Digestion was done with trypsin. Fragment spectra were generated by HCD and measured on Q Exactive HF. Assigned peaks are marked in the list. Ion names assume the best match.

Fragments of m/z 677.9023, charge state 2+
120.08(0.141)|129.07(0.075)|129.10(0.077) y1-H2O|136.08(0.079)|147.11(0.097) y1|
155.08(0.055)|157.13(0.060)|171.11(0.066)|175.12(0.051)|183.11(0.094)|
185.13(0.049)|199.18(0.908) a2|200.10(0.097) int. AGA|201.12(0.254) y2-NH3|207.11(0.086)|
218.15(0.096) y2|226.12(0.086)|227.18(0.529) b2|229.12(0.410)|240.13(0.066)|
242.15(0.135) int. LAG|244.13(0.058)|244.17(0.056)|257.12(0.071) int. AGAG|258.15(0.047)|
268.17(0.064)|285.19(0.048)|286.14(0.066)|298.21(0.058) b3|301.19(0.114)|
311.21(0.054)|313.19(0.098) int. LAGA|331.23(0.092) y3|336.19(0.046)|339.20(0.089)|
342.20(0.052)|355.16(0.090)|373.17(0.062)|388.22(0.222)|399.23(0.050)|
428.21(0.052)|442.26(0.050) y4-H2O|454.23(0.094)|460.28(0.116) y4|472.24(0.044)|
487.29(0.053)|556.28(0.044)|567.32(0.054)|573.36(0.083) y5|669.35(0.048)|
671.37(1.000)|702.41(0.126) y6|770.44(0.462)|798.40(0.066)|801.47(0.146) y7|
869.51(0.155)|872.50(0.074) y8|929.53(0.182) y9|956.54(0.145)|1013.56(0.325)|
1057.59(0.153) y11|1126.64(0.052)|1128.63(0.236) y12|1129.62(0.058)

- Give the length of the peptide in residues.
  14 residues in total.

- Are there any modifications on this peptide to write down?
  No modification to report.

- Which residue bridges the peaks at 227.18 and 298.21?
  With a residue mass of 71.04, alanine (A) matches the gap of 71.03.

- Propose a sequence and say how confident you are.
  LLAGAGAVEIELAK (confident, 99%)
Likely co-fragmented peptide: LDLGSVVPSVSGPK, charge 2, m/z 677.88; its peaks: b2 (229.12) | y2 (244.17) | y3 (301.19) | b3 (342.20) | y4 (388.22) | y5 (487.29) | y7 (671.37) | y8 (770.44) | y9 (869.51) | y10 (956.54) | y11 (1013.56)